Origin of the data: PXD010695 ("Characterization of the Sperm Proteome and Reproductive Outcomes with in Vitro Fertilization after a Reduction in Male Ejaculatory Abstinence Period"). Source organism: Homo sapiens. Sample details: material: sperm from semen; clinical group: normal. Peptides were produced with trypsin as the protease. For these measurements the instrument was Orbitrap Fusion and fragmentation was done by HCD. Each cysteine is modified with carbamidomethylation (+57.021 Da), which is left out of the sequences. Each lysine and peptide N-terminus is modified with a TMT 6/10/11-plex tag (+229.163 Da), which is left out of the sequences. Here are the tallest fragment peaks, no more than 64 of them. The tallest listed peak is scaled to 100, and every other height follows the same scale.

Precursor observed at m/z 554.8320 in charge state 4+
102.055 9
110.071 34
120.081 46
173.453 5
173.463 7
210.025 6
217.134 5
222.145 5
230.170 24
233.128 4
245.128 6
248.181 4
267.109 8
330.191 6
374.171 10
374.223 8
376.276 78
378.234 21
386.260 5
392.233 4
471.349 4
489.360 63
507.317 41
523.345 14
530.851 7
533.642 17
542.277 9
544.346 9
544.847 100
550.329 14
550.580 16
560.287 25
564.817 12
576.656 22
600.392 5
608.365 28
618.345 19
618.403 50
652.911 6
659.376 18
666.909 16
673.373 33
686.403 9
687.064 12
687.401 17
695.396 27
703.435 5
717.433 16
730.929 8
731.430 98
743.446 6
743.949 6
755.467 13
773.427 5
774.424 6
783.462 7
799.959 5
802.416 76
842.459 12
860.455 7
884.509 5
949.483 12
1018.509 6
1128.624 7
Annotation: {"y1": 376.276, "y2": 489.360, "y3": 618.403, "y4": 755.467, "y4++": 378.234, "y5": 884.509, "y7": 1128.624, "y7++": 564.817, "y8++": 743.446, "b2": 374.223, "b4": 618.345, "b5": 731.430, "b6++": 544.847, "b8++": 666.909, "b10++": 799.959, "b10+++": 533.642, "b11+++": 576.656, "y2-H2O": 471.349, "y3-H2O": 600.392, "a5": 703.435, "parent-H2O++++": 550.329, "parent-NH3++++": 550.580, "int PF-CO": 217.134, "int PF": 245.128, "int EH": 267.109, "int PFE": 374.171, "immonium E": 102.055, "immonium H": 110.071, "immonium F": 120.081, "intact tag": 230.170, "y8++ isotope": 743.949}
ID: GSPFIKPFEHEIK (prob. 0.99)
Calculated monoisotopic mass: 2215.2974 Da
Mass error: +0.7 ppm
Intensity explained: 62%
Precursor neutral mass: 2215.299 Da
Order not shown by the fragments: G1-S2, P3-F4, P7-F8